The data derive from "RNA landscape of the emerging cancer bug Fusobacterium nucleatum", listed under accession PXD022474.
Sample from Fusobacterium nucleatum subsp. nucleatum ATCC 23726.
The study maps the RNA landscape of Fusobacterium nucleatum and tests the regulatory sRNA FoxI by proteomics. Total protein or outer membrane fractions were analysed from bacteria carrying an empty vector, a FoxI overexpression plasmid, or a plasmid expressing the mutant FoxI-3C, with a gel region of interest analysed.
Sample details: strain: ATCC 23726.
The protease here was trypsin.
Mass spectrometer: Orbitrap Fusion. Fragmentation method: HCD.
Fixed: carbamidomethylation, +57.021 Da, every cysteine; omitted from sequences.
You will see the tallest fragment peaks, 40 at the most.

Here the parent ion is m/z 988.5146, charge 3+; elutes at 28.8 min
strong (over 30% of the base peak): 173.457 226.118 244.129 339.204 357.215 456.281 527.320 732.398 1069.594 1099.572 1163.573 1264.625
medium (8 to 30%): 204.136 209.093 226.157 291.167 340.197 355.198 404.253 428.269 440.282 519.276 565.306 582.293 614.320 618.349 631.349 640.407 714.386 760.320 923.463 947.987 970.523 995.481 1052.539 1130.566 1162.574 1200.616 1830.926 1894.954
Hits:
  DKIVAIGSGEVPKEYLTPATEM[Oxidation]VDLSGK (high, 99%)
Mods: oxidation on M22
Theoretical neutral mass: 2962.5209 Da
Precursor mass error: +0.4 ppm
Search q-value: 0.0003
Protein: Imidazolonepropionase (hutI, D5RBK1)
Taxon: Fusobacterium nucleatum
Peak assignments: y2 = 204.136; b2-H2O = 226.118; internal-PK = 226.157; b2 = 244.129; y3 = 291.167; b3-H2O = 339.204; internal-PKE = 355.198; b3 = 357.215; y4 = 404.253; b4 = 456.281; y5 = 519.276; b5 = 527.320; y11^2 = 582.293; y6 = 618.349; internal-PKEYL = 631.349; b6 = 640.407; internal-PKEYLT = 732.398; y17^2 = 947.987; b10 = 970.523; y9 = 995.481; b11 = 1069.594; y11-CH4SO = 1099.572; y22^2 = 1162.574; y11 = 1163.573; y12-CH4SO = 1200.616; y12 = 1264.625; y17 = 1894.954